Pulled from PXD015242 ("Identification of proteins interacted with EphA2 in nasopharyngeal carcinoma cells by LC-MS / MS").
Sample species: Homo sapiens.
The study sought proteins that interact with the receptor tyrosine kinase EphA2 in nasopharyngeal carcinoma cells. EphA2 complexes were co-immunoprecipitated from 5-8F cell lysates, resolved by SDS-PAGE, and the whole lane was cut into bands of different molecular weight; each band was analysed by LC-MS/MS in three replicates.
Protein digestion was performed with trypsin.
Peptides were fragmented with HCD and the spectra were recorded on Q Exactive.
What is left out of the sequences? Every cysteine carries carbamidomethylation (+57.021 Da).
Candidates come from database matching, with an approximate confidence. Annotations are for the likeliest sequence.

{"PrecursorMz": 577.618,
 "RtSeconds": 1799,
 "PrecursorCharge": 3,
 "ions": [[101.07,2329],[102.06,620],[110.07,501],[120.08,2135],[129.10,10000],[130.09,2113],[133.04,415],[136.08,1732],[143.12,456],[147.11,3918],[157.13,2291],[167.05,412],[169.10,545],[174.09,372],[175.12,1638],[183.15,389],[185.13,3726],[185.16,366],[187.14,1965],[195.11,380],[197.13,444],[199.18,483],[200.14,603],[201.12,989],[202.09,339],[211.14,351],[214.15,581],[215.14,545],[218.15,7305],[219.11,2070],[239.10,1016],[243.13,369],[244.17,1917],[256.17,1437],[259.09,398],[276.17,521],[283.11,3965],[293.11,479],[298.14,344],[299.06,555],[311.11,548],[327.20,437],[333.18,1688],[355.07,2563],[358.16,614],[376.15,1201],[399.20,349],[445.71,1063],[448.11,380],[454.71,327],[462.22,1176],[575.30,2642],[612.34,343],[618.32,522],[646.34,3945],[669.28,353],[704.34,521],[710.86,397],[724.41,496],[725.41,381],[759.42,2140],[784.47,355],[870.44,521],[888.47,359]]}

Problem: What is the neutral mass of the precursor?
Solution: 1729.832 Da = 3 × (m/z − 1.00728).

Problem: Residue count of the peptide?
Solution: Peptide length = 14 residues.

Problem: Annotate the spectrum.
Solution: 147.11 y1 | 218.15 y2 | 333.18 y3 | 462.22 y4 | 575.30 y5 | 646.34 y6 | 759.42 y7 | 710.86 y12++ | 311.11 b2 | 129.10 y1-H2O | 130.09 y1-NH3 | 200.14 y2-H2O | 201.12 y2-NH3 | 376.15 b3-CH4SO | 283.11 a2 | 157.13 internal LA-CO | 185.13 internal LA | 215.14 internal LE-CO | 243.13 internal LE | 259.09 internal EE | 276.17 internal FK | 293.11 internal YE | 358.16 internal LED | 101.07 Q immonium | 102.06 E immonium | 120.08 F immonium | 136.08 Y immonium

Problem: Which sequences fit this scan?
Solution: M(+15.99)YEEFKQLALEDAK
Estimated confidence: 99%
Close rivals: none

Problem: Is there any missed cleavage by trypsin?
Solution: Yes: after K6 (1 in all).

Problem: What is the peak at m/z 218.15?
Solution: The peak at m/z 218.15 is assigned to y2, which represents the last 2 residues (AK), charge 1+.

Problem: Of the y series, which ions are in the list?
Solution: y1, y2, y3, y4, y5, y6, y7 and y12.